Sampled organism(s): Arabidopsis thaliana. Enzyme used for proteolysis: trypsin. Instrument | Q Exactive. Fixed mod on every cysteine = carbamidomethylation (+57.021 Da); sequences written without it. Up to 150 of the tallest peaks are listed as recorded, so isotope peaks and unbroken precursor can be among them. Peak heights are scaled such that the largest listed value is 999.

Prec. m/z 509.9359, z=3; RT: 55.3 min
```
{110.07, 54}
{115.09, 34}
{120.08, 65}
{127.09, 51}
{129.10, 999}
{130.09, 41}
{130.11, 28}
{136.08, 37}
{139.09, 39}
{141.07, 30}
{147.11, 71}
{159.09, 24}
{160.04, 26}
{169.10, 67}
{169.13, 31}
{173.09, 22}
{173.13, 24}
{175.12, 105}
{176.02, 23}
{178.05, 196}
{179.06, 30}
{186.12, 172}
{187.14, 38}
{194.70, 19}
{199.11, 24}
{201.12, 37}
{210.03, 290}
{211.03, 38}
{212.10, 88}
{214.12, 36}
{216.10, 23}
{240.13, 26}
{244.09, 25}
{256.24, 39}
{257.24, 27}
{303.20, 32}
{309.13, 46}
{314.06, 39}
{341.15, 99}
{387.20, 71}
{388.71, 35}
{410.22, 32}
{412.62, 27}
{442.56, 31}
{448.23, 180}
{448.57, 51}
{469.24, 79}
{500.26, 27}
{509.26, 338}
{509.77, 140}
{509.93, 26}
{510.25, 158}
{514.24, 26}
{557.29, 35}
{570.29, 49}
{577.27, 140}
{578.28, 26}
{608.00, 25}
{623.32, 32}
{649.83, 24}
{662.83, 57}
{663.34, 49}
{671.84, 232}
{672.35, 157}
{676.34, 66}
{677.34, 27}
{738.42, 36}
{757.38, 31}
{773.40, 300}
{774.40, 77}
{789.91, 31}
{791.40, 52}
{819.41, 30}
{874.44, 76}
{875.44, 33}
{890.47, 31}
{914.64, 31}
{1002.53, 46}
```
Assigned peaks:
773.40	y6
671.84	y11^2
448.23	y3
186.12	b2
672.35	y11^2 isotope
577.27	y4
175.12	y1
341.15	PNE internal
469.24	KPNE internal
774.40	y6 isotope
874.44	y7
387.20	y6^2
169.10	b2-17
676.34	y5
662.83	y11-18^2
1002.53	y8
557.29	y9-18^2
875.44	y7 isotope
623.32	y10^2
677.34	y5 isotope
578.28	y4 isotope
509.93	prec^3
159.09	W immonium
Top candidate: GKPNEKTPVEWSR
P(correct): 99%
PTMs: none | Theoretical neutral mass: 1526.7841 Da | Mass error: +1.1 ppm | Matched intensity: 35% | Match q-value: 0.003 | Measured neutral mass: 1526.786 Da | Specificity: one end was not made by the enzyme | Order taken from the database: G1-K2, N4-E5, W11-S12